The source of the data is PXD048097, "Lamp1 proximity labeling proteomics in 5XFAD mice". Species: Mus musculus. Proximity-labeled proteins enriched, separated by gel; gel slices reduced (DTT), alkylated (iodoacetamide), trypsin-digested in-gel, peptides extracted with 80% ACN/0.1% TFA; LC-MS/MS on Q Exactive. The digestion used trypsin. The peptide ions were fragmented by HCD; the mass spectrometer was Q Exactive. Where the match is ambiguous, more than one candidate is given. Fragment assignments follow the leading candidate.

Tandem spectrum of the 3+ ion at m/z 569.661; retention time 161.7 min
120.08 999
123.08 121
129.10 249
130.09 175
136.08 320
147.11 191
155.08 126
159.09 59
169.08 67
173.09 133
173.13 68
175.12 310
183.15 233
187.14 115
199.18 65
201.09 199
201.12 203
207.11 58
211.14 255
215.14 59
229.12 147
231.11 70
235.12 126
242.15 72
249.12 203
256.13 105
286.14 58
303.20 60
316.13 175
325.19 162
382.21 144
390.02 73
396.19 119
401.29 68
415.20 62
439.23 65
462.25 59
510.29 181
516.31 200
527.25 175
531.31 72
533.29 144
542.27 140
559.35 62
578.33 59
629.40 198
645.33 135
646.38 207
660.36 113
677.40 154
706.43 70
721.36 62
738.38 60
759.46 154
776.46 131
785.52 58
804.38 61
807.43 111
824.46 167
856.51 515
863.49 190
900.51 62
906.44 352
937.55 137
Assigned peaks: y1-H2O 129.10 | y1-NH3 130.09 | y1 147.11 | b5-H2O 396.19 | y4 462.25 | y5 533.29 | y6 646.38 | b8-NH3 721.36 | b8 738.38 | y7 759.46 | y8 856.51
Peptide: EGGLGPLNIPLLADVTK (90%)
Chemical formula: C77H131N19O24 | Calculated monoisotopic mass: 1705.9614 Da | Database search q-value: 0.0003 | Protein: Peroxiredoxin-2 (Prdx2, Q61171) | Protein's organism: Mus musculus | Observed mass: 1705.961 Da | Stretches of unproven order: E1-N8, D14-T16